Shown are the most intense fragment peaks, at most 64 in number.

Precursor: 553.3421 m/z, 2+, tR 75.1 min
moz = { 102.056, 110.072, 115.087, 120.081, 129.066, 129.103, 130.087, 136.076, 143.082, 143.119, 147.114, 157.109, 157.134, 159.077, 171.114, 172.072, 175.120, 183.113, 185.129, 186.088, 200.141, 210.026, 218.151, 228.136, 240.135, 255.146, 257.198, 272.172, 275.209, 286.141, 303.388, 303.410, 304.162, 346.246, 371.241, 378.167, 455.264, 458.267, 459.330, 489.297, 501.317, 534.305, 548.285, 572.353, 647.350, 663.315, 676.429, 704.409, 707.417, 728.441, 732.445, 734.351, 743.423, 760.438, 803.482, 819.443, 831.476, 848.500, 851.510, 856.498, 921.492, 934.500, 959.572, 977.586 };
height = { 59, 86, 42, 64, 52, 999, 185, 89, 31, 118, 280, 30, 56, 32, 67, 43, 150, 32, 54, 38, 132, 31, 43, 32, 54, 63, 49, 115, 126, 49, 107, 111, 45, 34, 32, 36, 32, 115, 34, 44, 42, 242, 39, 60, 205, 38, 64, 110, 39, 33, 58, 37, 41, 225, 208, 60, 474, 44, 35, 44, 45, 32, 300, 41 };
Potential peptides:
1. RFTLELAKK 0.95
PTMs: none
Elemental formula: C51H88N14O13
Monoisotopic mass: 1104.6655 Da
Precursor error: +3.7 ppm
Order taken from the database: R1-E5
Ion assignments:
E immonium	102.056
F immonium	120.081
y1-18	129.103
y1-17	130.087
y1	147.114
y2-18	257.198
y2	275.209
y3	346.246
y4	459.330
b5	647.350
a6	732.445
b6	760.438
a7	803.482
b7	831.476
b8	959.572

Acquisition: The sample was prepared from Drosophila melanogaster. The proteins had been digested by trypsin. Ions fragmented via HCD.